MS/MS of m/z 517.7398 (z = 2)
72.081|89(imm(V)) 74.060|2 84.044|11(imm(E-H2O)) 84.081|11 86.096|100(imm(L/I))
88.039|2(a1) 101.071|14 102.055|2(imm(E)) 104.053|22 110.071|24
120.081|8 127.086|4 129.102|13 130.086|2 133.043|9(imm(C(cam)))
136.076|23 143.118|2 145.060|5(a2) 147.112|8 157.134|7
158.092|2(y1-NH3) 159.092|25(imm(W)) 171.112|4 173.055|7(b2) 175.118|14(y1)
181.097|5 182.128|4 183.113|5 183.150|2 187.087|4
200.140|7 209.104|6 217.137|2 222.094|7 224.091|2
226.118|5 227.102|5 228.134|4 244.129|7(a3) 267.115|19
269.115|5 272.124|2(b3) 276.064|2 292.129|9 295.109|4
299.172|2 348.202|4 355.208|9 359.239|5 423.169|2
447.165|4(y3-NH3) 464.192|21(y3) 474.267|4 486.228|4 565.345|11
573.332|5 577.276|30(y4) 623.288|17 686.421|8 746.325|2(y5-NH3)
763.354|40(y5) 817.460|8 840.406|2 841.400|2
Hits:
1. N(deam)GVWLC(cam)ER [98%]
Mods: deamidation on N1 and carbamidomethylation on C6; Monoisotopic mass: 1033.4651 Da; Backbone bonds with an ion: 5 of 7; From protein: 2-dehydro-3-deoxyphosphooctonate aldolase (kdsA, P56060); Location: 166-173; Organism: Helicobacter pylori

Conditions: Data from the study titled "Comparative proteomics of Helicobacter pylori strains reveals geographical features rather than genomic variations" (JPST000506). Recorded for this sample: organism: Helicobacter pylori. Digestion: trypsin.